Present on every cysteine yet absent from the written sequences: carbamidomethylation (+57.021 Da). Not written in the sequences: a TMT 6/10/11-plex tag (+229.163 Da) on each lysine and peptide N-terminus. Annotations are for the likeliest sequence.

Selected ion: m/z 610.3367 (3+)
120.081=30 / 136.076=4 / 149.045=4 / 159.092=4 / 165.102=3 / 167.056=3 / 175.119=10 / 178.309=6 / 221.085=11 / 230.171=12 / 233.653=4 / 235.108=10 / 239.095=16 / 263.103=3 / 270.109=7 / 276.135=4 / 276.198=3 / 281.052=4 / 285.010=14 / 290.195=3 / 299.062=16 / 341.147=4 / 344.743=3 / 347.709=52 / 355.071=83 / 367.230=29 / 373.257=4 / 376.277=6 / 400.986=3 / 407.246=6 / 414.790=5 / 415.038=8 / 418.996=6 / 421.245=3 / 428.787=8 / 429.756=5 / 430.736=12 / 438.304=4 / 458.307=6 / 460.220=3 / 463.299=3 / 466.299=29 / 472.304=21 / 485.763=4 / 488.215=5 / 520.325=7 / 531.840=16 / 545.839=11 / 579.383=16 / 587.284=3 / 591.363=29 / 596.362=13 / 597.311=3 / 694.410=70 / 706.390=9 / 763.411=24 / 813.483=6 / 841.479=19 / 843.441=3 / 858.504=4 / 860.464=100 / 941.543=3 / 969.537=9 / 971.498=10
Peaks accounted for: 175.119 y1 +R | 373.257 y3 +VV | 520.325 y4 +F | 591.363 y5 +A | 706.390 y6 +D | 763.411 y7 +G | 860.464 y8 +P | 430.736 y8^2 | 367.230 b1 +H | 466.299 b2 +V | 233.653 b2^2 | 579.383 b3 +L | 290.195 b3^2 | 694.410 b4 +D | 347.709 b4^2 | 841.479 b5 +F | 421.245 b5^2 | 969.537 b6 +Q | 843.441 y8-17 | 971.498 y9-17 | 485.763 y9-18^2 | 438.304 a2 | 813.483 a5 | 941.543 a6 | 235.108 int. DF-28 | 263.103 int. DF | 270.109 int. PGD | 276.135 int. FQ | 341.147 int. PGDA | 488.215 int. DFQP | 587.284 int. PGDAFV | 120.081 imm(F) | 230.171 cleaved tag
Candidates:
- HVLDFQPGDAFVVR [99%]
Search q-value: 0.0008 | Residues the ladder does not order: none

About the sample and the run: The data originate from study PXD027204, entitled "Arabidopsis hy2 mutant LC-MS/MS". The biological source of the sample is Arabidopsis thaliana. Conditions of this sample: strain: Col-4; material: seedlings; genotype: wild type; medium: half-strength Murashige and Skoog, 1% sucrose, agar; fraction: 5. The peptides come from proteins digested with trypsin. Run on Orbitrap Fusion Lumos, fragmented with HCD.